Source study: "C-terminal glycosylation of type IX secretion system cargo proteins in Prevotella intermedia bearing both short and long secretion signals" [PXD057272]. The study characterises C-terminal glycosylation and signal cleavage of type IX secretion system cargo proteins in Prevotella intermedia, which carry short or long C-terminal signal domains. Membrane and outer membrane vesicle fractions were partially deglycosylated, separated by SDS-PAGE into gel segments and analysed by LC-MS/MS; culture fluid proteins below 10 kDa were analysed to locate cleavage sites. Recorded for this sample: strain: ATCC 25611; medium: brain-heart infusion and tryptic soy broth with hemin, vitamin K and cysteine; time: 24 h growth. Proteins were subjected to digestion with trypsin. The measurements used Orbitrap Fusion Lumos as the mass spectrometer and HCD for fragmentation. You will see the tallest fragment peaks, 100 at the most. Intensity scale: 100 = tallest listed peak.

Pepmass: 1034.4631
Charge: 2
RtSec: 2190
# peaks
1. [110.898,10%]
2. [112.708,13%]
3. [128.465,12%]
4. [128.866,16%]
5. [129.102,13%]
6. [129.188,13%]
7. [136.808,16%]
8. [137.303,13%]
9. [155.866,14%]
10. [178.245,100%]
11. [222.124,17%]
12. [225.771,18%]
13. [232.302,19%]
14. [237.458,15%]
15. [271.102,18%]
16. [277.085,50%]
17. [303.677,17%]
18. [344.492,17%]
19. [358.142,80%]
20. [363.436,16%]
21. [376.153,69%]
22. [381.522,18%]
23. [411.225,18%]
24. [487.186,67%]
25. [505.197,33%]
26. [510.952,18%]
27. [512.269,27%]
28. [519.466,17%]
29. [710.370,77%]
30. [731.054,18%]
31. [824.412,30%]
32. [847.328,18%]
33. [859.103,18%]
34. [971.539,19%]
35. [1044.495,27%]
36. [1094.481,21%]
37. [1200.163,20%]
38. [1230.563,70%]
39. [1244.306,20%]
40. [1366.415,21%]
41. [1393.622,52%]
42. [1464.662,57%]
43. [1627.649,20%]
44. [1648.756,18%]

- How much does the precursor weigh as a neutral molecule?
  Neutral mass = 2 × (m/z − 1.00728) = 2066.912 Da.

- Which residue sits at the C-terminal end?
  K (lysine).

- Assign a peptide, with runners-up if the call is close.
  EVM[Oxidation]EVAYGEGYNPTTYTK
How sure: almost certain

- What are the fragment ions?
  - y1-H2O, 129.10
- internal-M[Oxidation]E, 277.09
- b3-H2O, 358.14
- b3, 376.15
- y3, 411.23
- b4-H2O, 487.19
- b4, 505.20
- y4, 512.27
- y6, 710.37
- y7, 824.41
- y9, 1044.50
- y11, 1230.56
- y12, 1393.62
- y13, 1464.66